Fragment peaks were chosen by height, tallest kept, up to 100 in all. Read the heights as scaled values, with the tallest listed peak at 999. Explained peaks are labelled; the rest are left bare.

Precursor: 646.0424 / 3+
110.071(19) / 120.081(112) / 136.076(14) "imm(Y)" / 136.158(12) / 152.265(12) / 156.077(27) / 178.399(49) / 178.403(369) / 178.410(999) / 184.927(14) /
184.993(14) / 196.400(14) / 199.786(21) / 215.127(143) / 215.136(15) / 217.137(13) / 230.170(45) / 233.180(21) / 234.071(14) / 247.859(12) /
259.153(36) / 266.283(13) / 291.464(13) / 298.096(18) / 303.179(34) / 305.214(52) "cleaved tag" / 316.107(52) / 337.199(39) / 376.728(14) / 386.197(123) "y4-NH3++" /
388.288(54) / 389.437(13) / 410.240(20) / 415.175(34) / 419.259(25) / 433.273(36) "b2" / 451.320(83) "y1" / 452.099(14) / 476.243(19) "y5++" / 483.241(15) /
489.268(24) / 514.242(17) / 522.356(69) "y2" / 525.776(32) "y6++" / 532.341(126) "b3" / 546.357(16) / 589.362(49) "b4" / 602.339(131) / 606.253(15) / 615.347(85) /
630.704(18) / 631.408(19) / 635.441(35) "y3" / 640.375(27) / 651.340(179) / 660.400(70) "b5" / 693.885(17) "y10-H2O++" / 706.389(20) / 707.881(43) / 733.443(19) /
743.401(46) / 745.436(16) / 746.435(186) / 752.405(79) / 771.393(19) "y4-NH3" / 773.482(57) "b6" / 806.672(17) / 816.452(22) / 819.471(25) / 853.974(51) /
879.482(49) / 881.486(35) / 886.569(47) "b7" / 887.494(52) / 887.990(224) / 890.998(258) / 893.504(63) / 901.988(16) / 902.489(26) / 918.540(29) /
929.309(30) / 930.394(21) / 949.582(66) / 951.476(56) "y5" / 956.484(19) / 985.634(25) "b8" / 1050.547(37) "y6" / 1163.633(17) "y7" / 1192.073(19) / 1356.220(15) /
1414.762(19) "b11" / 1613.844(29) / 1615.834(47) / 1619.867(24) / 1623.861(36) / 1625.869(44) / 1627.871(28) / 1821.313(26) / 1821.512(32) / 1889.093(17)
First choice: [+304.2071]-GAVGALLVYDIAK[+304.2071], carrying a calcium ion in place of two protons (+37.947 Da) at an undetermined site
Conf.: 0.90
Neutral mass: 1935.105 Da

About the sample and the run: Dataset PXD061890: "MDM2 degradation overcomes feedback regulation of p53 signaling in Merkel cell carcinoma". organism=Homo sapiens. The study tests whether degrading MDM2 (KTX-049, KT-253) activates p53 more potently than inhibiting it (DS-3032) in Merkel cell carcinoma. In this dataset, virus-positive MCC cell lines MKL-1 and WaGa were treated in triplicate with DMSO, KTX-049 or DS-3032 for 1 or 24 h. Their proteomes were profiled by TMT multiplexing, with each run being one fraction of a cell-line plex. The digest was prepared with trypsin. How were the spectra acquired? On Orbitrap Fusion Lumos, using HCD.